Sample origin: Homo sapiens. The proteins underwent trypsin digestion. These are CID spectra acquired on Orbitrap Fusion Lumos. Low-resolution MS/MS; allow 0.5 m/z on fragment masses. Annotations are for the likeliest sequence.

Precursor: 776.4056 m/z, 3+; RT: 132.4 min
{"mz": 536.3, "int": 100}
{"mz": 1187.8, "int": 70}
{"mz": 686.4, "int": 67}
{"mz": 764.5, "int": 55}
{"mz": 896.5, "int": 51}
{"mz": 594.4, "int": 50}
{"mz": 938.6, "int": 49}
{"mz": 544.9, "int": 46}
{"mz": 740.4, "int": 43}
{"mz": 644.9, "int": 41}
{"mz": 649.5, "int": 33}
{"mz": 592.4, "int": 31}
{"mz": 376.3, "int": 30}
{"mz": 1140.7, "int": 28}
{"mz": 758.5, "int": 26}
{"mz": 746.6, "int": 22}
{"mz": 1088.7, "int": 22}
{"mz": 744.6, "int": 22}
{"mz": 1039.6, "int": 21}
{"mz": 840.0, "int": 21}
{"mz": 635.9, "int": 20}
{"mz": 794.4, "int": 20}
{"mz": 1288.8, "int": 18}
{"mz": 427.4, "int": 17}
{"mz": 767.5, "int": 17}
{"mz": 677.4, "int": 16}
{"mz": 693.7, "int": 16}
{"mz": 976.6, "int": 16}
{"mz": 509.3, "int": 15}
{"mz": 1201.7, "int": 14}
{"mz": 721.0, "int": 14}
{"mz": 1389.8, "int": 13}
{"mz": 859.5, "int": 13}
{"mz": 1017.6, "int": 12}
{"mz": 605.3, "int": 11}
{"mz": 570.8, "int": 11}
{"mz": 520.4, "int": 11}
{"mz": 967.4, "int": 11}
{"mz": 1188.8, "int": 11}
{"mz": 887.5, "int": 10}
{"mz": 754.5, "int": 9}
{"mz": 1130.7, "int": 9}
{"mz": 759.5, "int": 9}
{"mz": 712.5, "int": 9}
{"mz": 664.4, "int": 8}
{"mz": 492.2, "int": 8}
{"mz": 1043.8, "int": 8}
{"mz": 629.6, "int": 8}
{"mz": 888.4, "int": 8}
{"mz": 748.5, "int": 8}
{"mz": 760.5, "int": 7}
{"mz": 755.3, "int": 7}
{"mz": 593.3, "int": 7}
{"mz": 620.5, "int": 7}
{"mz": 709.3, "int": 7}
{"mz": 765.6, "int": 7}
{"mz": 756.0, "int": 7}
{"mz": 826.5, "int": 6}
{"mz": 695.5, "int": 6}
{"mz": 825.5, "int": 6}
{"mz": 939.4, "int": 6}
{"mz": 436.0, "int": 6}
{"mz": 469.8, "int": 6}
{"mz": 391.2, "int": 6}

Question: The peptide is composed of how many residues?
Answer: Number of residues: 17.

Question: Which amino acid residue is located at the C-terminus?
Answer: K, that is, lysine.

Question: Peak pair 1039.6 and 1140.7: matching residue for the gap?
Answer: The residue mass of threonine (T) is 101.0, which matches the gap of 101.1.

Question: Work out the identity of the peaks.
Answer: 376.3 y1 +K[+229.1629]; 536.3 y2 +C[+57.0215]; 649.5 y3 +L; 938.6 y5 +C[+57.0215]E; 469.8 y5²⁺; 1039.6 y6 +T; 520.4 y6²⁺; 1140.7 y7 +T; 620.5 y8²⁺ +V; 1017.6 b8; 509.3 b8²⁺; 1088.7 b9 +A; 544.9 b9²⁺; 1187.8 b10 +V; 594.4 b10²⁺; 1288.8 b11 +T; 644.9 b11²⁺; 1389.8 b12 +T; 695.5 b12²⁺; 840.0 b14²⁺ +C[+57.0215]E; 896.5 b15²⁺ +L; 976.6 b16²⁺ +C[+57.0215]; 758.5 b6-NH3; 635.9 b11-H2O²⁺; 686.4 b12-H2O²⁺; 759.5 b6-NH3 iso1; 939.4 y5 iso1; 1188.8 b10 iso1

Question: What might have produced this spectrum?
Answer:
  [+229.1629]-INSGSSLEAVTTC[+57.0215]ELC[+57.0215]K[+229.1629] (confident)

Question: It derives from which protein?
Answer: E3 ubiquitin-protein ligase MARCHF7 (MARCHF7, Q9H992), residues 592 to 608.

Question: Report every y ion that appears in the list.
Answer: y1, y2, y3, y5, y6, y7 and y8.

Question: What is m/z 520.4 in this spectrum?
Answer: mz=520.4; ion=y6²⁺; description=the last 6 residues (TCELCK), charge 2+